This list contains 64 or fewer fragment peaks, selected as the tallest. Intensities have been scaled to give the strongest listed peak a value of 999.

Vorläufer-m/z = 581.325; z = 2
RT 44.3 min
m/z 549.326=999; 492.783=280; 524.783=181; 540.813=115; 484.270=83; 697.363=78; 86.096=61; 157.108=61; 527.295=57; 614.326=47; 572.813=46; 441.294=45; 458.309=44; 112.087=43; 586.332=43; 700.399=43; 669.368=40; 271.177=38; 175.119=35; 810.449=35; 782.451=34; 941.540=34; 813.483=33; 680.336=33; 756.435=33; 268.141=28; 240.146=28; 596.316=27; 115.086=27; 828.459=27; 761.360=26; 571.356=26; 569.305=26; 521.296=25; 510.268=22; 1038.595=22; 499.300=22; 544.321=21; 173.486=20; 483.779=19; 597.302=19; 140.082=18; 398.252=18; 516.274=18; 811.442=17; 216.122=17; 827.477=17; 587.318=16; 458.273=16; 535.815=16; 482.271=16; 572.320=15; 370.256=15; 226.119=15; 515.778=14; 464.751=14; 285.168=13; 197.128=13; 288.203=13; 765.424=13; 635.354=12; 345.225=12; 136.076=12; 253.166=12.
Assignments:
ion	m/z
y2	288.20
y5	635.35
b2	285.17
b3	398.25
b4	527.30
b5	614.33
b6	761.36
b8²⁺	515.78
y2-NH3	271.18
y5-CH4SO	571.36
y6-CH4SO	700.40
y7-CH4SO	813.48
y8-CH4SO	941.54
b2-NH3	268.14
b4-NH3	510.27
b5-H2O	596.32
b5-NH3	597.30
b6-CH4SO	697.36
b7-CH4SO	810.45
a3	370.26
a4	499.30
a5	586.33
precursor-CH4SO²⁺	549.33
precursor-H2O²⁺	572.32
precursor-NH3²⁺	572.81
Imm-L/I	86.10
Imm-R-NH3	112.09
Possible identities: {"RQLESM(ox)IRL": 0.90}
Formula: C48H88N16O15S | Calculated monoisotopic mass: 1160.6336 Da | Bond coverage: 7 of 8 | Protein: DNA replication licensing factor MCM6 (MCM6, Q14566) | Position in protein: 619-627 | Measured neutral mass: 1160.635 Da | Order taken from the database: R1-Q2

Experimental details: This sample is of Homo sapiens origin. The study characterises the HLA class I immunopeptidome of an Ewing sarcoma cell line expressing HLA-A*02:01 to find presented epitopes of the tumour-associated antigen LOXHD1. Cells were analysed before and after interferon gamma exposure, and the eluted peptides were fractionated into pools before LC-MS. Recorded for this sample: run type: fraction series; strain: SK-N-MC expressing HLA-A*02:01; material: cells; health: Ewing sarcoma; treatment: interferon gamma; dose: 100 IU/mL; time: 24 h; extract: HLA class I peptides (bb7.2 immunoprecipitation); fraction: 4. No protease digestion was performed before the peptides were measured. Instrument: Orbitrap Fusion (fragmentation by HCD).